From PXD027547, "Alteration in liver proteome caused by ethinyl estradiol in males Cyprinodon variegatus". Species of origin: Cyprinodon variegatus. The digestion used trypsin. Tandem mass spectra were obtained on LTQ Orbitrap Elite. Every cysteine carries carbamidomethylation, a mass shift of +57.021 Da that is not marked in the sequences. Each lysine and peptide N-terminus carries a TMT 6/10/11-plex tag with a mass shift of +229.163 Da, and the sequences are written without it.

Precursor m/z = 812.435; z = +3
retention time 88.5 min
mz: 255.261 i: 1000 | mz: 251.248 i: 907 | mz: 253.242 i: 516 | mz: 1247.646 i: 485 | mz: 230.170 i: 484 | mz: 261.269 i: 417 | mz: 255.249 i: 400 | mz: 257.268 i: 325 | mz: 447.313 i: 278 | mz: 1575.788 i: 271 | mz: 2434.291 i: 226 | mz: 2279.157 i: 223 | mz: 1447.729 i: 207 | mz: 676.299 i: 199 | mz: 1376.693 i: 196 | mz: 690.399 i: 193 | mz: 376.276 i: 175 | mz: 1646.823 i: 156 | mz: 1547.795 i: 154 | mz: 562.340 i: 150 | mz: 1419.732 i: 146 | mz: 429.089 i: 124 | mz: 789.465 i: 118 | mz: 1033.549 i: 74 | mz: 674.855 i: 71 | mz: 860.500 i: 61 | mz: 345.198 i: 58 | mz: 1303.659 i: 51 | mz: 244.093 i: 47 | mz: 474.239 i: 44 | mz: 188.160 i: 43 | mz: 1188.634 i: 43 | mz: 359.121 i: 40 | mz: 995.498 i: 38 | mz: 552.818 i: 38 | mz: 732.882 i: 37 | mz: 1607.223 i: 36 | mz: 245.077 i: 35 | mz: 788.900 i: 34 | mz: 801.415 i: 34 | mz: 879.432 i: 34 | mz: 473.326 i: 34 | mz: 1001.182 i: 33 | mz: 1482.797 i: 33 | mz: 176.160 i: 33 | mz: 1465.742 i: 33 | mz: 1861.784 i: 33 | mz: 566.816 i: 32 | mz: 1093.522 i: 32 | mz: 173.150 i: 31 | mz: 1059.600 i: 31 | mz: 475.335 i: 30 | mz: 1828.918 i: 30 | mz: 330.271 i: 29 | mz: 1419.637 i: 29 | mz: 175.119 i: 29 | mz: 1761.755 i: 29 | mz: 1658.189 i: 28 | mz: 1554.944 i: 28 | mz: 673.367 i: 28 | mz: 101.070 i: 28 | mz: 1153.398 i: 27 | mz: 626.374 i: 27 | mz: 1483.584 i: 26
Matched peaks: Q immonium 101.070 | whole tag 230.170 | b1 345.198 | y1 376.276 | y2 447.313 | b2 474.239 | y3 562.340 | b6++ 566.816 | y4-NH3 673.367 | b4 676.299 | y4 690.399 | y5 789.465 | y6 860.500 | b5 1033.549 | y8 1059.600 | y9 1188.634 | b7 1247.646 | y10 1303.659 | b8 1376.693 | a9 1419.732 | b9 1447.729 | a10 1547.795 | b10 1575.788 | b11 1646.823
What it could be:
#1 DESDKVDEAQAVQDAK | 99%
PTMs: only the fixed ones | Molecular formula: C94[13C]12H174N23[15N]3O38 | Explained intensity: 41% | Backbone bonds with an ion: 14 of 15 | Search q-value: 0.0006 | Organism: Cyprinodon variegatus | Measured neutral mass: 2434.283 Da